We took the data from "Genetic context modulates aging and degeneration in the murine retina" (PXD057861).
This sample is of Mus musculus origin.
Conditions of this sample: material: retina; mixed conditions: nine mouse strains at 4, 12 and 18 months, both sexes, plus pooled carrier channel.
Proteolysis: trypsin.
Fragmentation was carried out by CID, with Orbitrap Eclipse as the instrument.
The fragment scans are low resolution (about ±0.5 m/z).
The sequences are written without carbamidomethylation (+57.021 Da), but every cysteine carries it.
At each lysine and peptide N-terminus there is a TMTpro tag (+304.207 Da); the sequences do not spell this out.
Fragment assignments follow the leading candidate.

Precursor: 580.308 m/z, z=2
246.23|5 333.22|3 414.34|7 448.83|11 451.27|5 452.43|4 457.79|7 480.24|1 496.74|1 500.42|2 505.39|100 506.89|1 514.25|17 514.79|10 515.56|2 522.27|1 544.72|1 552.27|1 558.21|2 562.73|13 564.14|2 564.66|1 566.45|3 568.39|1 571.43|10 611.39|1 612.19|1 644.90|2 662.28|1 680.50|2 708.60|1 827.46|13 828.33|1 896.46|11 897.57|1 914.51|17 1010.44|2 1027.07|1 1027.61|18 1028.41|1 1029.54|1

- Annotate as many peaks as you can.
  246.23 y_2 +LN, 333.22 y_3 +S, 566.45 b_2 +FN, 680.50 b_3 +N, 827.46 b_4 +F, 914.51 b_5 +S, 1027.61 b_6 +L, 896.46 b_5-H2O, 571.43 prec-H2O^2, 828.33 b_4 isotope

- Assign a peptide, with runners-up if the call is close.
  FNNFSLN
Match confidence: confident